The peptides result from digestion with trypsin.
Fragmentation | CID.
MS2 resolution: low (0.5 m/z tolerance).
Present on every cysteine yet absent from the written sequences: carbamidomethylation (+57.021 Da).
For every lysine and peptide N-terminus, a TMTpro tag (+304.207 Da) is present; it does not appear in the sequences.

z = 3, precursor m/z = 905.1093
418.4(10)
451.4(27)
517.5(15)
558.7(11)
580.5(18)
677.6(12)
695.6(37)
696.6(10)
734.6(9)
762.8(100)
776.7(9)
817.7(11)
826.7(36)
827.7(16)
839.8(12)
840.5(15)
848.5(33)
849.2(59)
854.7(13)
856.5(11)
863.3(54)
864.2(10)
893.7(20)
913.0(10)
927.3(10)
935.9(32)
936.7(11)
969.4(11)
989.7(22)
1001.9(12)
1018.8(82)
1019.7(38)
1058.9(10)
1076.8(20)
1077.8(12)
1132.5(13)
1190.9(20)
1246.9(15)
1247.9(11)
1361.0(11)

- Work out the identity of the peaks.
  b1 418.4; y1 451.4; b2 517.5; b9++ 558.7; y2 580.5; y3-H2O or y8++ 677.6; y3 695.6; y3 isotope 696.6; y9++ 734.6; b12++ 762.8; b6 817.7; y4 826.7; y4 isotope 827.7; y11-H2O++ 839.8; y11++ 848.5; b14++ 863.3; b15-H2O++ 935.9; y5 989.7; b8 1018.8; b8 isotope 1019.7; b17-H2O++ 1058.9; y6 1076.8; y6 isotope 1077.8; y7 1190.9; b10 1246.9; b10 isotope 1247.9; b11 1361.0

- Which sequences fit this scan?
  LVGGGESNPMNYNSYMDEK
Estimated probability: 0.99

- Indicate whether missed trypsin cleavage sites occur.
  No.